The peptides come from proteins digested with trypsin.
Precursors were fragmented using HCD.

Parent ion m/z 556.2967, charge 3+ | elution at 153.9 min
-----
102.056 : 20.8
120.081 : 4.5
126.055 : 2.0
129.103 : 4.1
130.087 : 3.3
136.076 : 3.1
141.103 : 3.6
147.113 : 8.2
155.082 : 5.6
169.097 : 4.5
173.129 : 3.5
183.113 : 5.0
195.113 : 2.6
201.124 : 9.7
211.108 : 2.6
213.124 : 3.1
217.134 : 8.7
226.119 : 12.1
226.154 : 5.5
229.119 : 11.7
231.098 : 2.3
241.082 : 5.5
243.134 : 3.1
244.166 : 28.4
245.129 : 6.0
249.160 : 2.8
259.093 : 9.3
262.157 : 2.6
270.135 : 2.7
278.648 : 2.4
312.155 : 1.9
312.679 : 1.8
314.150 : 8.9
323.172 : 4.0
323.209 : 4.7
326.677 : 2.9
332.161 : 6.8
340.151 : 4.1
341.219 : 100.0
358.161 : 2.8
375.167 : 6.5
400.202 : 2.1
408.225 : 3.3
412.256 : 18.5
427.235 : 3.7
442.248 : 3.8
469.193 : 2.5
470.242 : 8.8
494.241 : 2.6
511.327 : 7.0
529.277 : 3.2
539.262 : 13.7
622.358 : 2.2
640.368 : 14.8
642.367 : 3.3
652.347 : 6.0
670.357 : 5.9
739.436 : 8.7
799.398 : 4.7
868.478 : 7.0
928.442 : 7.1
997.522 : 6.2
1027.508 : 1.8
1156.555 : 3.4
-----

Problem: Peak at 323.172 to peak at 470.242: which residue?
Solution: A gap of 147.070 fits phenylalanine (F), residue mass 147.068.

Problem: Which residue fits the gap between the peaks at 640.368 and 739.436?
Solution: They sit 99.068 apart, and that matches valine (V) (residue mass 99.068).

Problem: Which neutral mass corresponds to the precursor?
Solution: Subtract 1.00728 from the m/z and multiply the result by 3: 1665.868 Da.

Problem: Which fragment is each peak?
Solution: 102.056 -> imm E; 120.081 -> imm F; 129.103 -> y(1)-H2O; 130.087 -> y(1)-NH3; 141.103 -> AP-CO internal; 147.113 -> y(1); 155.082 -> b(2); 169.097 -> AP internal; 173.129 -> SI-CO internal; 183.113 -> SI-H2O internal; 195.113 -> PP internal; 201.124 -> SI internal; 211.108 -> EV-H2O internal; 217.134 -> PF-CO internal; 226.119 -> b(3); 226.154 -> y(2)-H2O; 229.119 -> EV internal; 231.098 -> EE-CO internal; 241.082 -> EE-H2O internal; 243.134 -> IE internal; 244.166 -> y(2); 245.129 -> PF internal; 259.093 -> EE internal; 314.150 -> PFS-H2O internal; 323.172 -> b(4); 323.209 -> y(3)-H2O; 332.161 -> PFS internal; 340.151 -> EEV-H2O internal; 341.219 -> y(3); 358.161 -> EEV internal; 412.256 -> y(4); 442.248 -> a(5); 470.242 -> b(5); 511.327 -> y(5); 539.262 -> b(6)-H2O; 622.358 -> y(6)-H2O; 640.368 -> y(6); 642.367 -> a(7); 652.347 -> b(7)-H2O; 670.357 -> b(7); 739.436 -> y(7); 799.398 -> b(8); 868.478 -> y(8); 928.442 -> b(9); 997.522 -> y(9); 1027.508 -> b(10); 1156.555 -> b(11)

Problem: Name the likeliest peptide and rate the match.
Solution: PGAPFSIEEVEVAPPK, 0.99